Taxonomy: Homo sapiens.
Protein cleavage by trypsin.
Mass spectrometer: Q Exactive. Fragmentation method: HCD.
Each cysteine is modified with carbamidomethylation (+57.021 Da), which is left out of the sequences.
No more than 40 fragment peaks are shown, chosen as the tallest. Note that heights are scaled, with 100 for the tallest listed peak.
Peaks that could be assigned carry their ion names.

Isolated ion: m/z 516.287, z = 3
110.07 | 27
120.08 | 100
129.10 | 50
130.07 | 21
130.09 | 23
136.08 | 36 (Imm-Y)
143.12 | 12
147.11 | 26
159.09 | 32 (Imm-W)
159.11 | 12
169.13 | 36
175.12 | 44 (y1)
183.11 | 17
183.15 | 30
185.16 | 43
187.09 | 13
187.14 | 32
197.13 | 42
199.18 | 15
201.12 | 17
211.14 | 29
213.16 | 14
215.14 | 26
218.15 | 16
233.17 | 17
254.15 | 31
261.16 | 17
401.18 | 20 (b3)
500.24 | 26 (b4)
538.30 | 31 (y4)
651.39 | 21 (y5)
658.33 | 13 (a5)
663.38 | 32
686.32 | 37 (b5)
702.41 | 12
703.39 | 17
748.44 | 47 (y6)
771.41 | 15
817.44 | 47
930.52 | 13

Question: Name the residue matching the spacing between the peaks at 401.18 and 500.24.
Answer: Observed 99.06, residue mass 99.07, matched to valine (V).

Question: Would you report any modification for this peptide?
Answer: No, none to report.

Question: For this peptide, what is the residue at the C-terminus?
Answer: Arginine [R].

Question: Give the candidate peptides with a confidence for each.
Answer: REDVWLPLISYR 0.99

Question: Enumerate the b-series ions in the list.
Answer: b3, b4 and b5.